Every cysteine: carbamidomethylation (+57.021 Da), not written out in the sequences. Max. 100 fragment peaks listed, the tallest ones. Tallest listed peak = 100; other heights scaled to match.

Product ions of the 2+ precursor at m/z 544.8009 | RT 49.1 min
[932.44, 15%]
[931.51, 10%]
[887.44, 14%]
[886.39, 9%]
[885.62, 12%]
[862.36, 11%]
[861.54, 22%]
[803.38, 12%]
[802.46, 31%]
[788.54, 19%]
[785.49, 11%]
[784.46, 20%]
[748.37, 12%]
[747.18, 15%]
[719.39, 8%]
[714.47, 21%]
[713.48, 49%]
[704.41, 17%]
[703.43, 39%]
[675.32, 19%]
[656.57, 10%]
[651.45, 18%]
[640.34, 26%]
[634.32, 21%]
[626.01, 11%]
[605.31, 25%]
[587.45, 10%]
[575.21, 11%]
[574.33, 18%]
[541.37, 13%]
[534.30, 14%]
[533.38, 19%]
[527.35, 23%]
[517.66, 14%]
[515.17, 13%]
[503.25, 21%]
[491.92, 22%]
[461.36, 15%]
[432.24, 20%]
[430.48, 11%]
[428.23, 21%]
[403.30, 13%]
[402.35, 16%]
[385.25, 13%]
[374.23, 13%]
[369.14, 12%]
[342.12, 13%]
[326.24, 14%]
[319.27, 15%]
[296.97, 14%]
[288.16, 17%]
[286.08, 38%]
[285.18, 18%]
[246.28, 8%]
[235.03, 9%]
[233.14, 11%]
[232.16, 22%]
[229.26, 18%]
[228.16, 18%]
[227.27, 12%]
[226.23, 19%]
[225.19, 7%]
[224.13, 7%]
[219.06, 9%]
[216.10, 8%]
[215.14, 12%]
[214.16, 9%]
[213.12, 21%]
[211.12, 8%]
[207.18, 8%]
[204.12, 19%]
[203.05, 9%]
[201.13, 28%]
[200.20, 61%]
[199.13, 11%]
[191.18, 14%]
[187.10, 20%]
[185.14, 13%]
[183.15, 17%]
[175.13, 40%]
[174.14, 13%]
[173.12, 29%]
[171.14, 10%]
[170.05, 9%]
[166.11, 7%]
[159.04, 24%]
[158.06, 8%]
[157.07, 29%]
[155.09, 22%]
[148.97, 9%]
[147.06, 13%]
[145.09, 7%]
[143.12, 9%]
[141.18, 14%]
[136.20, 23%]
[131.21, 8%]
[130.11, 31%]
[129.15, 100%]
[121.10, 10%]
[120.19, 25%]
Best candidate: NINLTTLDGK (0.99)
Modifications: none; Monoisotopic mass: 1087.5873 Da; Mass error: -0.1 ppm; Cleavages seen: 8 of 9; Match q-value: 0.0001; Neutral mass: 1087.587 Da; Residues the ladder does not order: N1-I2
Peak annotations: 129.15 is y1-H2O | 200.20 is a2 | 640.34 is b6-NH3 | 861.54 is y8 | 634.32 is y6 | 432.24 is y4 | 204.12 is y2 | 533.38 is y5 | 228.16 is b2 | 319.27 is y3 | 342.12 is b3 | 147.06 is y1 | 862.36 is y8+i | 211.12 is b2-NH3

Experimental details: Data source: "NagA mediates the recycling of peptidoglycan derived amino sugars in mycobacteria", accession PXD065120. The sample was obtained from Mycolicibacterium smegmatis. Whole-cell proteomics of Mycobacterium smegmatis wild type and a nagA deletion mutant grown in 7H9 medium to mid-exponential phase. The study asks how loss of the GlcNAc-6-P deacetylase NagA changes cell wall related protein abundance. Recorded for this sample: material: whole cells; medium: Middlebrook 7H9; time: mid-exponential phase (OD600 0.8); genotype: wild type. Proteins were cut into peptides with trypsin. Instrument | Orbitrap Fusion. Fragment tolerance: 0.5 m/z.